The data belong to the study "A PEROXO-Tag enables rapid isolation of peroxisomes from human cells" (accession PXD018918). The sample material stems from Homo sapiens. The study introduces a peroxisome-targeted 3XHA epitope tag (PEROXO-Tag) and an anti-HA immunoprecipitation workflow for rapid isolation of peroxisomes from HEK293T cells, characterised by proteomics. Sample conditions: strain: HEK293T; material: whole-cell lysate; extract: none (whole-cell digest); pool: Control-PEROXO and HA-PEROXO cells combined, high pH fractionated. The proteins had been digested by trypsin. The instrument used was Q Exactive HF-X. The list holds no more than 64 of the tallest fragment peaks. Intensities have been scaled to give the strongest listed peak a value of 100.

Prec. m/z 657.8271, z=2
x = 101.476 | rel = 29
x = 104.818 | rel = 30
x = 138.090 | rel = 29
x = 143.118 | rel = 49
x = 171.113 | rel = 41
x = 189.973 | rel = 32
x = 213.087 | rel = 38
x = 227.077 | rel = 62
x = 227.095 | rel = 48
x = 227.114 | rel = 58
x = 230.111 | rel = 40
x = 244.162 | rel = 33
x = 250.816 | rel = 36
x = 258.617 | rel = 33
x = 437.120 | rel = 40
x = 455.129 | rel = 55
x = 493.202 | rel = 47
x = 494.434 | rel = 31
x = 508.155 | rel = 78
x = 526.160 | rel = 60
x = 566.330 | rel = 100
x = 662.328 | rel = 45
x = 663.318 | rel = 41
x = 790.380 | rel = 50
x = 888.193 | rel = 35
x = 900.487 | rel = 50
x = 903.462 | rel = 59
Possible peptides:
* PDQALQQMLDR - 0.90
Mods: none
Molecular formula: C54H91N17O19S
Calculated mass: 1313.6398 Da
Intensity explained: 15%
Backbone bonds with an ion: 4 of 10
Source protein: E3 ubiquitin-protein ligase MARCHF5 (MARCHF5, Q9NX47)
Protein positions: 2-12
Organism: Homo sapiens
Observed mass: 1313.640 Da
Order not fixed by the main ion series: P1-D2, Q3-A4, Q7-R11
Peak identities: b(2) 213.09; y(5) 662.33; y(6) 790.38; y(7) 903.46